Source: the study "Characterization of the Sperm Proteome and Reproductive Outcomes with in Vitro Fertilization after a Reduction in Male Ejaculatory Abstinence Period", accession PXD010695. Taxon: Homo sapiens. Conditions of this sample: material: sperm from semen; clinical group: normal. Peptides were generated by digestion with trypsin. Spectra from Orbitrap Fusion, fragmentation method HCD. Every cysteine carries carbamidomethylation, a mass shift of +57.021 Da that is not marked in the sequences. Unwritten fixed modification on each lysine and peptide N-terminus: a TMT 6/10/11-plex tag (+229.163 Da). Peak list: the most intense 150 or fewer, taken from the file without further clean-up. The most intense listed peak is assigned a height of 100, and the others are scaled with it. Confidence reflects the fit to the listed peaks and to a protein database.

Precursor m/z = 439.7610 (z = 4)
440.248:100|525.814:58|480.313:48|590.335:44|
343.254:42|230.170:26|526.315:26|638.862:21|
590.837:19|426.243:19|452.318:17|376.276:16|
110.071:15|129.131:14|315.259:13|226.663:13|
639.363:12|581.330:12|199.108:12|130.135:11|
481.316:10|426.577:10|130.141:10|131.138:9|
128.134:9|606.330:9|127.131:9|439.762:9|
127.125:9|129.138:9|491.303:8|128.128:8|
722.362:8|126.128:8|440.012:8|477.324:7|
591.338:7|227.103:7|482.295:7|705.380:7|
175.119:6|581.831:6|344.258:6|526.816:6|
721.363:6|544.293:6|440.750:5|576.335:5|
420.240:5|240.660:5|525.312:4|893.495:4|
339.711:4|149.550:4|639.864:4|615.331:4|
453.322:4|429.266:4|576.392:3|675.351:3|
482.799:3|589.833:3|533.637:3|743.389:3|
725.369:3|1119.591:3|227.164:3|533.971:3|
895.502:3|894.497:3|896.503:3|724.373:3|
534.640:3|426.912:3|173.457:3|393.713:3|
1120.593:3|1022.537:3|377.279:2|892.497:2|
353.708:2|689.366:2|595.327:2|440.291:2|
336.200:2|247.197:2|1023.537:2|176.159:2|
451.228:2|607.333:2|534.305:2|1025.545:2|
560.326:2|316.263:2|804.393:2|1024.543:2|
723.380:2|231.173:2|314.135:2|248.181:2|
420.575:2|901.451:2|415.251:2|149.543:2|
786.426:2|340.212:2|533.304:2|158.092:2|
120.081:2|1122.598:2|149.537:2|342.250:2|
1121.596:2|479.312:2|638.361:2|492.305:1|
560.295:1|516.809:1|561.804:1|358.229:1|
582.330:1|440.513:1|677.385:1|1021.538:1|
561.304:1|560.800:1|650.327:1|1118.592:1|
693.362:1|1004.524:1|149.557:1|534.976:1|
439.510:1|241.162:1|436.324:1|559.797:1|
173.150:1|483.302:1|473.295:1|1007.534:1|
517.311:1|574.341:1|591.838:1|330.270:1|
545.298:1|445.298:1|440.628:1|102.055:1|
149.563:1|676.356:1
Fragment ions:
  102.055 E immonium
  110.071 H immonium
  126.128 reporter ion
  127.125 reporter ion
  127.131 reporter ion
  128.128 reporter ion
  128.134 reporter ion
  129.131 reporter ion
  129.138 reporter ion
  130.135 reporter ion
  130.141 reporter ion
  131.138 reporter ion
  199.108 int(PE-28)
  227.103 int(PE)
  230.170 cleaved tag
  231.173 cleaved tag 13C
  240.660 b2^2
  241.162 b2^2 13C
  314.135 int(PES)
  315.259 a1
  316.263 a1 13C
  343.254 b1
  344.258 b1 13C
  353.708 b4^2
  376.276 y1
  377.279 y1 13C
  426.243 y7^3
  426.577 y7^3 13C
  426.912 y7^3 13C2
  439.762 prec^4
  440.012 prec^4 13C
  445.298 int(SK)
  452.318 a2
  453.322 a2 13C
  473.295 y2-18
  480.313 b2
  481.316 b2 13C
  482.295 y4^2
  482.799 y4^2 13C
  483.302 y4^2 13C2
  491.303 y2
  492.305 y2 13C
  516.809 y5-18^2
  517.311 y5-18^2 13C
  525.814 y5^2
  526.315 y5^2 13C
  526.816 y5^2 13C2
  560.326 int(SKD)
  574.341 int(ESK)
  581.330 y6-18^2
  581.831 y6-18^2 13C
  582.330 y6-18^2 13C2
  590.335 y6^2
  590.837 y6^2 13C
  591.338 y6^2 13C2
  591.838 y6^2 13C3
  606.330 y3
  607.333 y3 13C
  638.862 y7^2
  639.363 y7^2 13C
  639.864 y7^2 13C2
  675.351 int(SKDD)
  676.356 int(SKDD) 13C
  689.366 int(ESKD)
  901.451 int(PESKDD)
Ranked matches:
1) LHPESKDDK (0.99)
Mods: only the fixed ones | Chemical formula: C69[13C]12H133N16[15N]3O23 | Explained intensity: 67% | Backbone bonds with an ion: 8 of 8 | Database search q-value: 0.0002 | Source protein: T-complex protein 1 subunit alpha (TCP1, P17987) | Measured neutral mass: 1755.015 Da